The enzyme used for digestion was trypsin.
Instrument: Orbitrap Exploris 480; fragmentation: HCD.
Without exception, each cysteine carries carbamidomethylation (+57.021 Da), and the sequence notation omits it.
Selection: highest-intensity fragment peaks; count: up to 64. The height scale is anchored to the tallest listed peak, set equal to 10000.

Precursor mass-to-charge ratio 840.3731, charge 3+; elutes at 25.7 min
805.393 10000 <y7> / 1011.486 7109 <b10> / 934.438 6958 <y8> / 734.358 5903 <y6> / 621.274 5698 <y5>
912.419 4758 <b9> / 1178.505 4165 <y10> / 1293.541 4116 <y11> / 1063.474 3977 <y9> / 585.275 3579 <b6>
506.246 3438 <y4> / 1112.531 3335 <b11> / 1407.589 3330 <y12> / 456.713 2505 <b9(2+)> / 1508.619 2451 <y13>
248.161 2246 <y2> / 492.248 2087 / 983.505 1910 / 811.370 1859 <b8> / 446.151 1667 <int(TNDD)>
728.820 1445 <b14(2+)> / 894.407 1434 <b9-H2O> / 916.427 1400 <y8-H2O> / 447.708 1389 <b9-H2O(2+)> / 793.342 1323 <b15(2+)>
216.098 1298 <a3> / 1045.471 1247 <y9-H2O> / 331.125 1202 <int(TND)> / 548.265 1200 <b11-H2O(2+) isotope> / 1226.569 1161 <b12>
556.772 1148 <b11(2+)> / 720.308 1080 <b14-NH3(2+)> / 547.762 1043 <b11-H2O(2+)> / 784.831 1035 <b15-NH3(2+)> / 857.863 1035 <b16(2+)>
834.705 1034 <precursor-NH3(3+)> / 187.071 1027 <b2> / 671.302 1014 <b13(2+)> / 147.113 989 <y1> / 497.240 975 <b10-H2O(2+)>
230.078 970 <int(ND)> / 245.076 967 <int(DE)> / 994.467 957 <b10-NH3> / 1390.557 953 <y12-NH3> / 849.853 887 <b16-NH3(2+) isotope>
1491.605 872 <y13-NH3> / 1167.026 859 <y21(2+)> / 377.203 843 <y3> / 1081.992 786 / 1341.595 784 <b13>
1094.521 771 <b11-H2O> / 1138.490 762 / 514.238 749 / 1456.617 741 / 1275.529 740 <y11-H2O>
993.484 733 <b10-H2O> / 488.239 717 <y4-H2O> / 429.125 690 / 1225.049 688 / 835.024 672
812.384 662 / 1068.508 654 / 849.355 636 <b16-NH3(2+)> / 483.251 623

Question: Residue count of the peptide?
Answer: Residue count: 23.

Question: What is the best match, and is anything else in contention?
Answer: AN(deam)GNARPETVTNDDEEALDEETK (confident)

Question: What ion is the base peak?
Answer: m/z 805.393 is identified as y7, representing the last 7 residues (ALDEETK), charge 1+.

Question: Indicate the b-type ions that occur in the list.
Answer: b2, b6, b8, b9, b10, b11, b12, b13, b14, b15 and b16.

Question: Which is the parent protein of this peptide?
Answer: RNA-binding protein 25 (Rbm25, B2RY56), residues 178 to 200.